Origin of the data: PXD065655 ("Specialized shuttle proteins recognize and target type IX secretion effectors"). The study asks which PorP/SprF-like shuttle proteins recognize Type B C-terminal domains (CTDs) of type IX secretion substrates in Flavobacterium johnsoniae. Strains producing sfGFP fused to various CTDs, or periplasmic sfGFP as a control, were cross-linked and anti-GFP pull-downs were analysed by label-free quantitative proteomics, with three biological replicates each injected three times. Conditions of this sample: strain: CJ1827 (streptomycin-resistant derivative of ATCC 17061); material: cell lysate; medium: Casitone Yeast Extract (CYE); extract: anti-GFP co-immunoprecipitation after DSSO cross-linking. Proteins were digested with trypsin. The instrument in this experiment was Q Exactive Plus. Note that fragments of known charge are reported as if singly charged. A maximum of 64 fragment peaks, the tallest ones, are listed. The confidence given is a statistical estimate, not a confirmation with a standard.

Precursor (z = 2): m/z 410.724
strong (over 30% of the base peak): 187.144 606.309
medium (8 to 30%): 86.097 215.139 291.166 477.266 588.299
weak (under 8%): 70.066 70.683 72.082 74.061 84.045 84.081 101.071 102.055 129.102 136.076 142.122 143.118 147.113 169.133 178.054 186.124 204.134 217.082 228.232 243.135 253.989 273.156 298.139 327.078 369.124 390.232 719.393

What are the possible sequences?
TIESVSGK
Probability correct: 99%

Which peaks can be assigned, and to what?
147.113 (y1); 204.134 (y2); 291.166 (y3); 390.232 (y4); 477.266 (y5); 606.309 (y6); 719.393 (y7); 215.139 (b2); 129.102 (y1-H2O); 186.124 (y2-H2O); 273.156 (y3-H2O); 588.299 (y6-H2O); 74.061 (a1); 187.144 (a2); 217.082 (int ES); 243.135 (int IE); 72.082 (V immonium); 84.045 (E-H2O immonium); 84.081 (K-NH3 immonium); 86.097 (L/I immonium); 102.055 (E immonium)

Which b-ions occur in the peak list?
b2.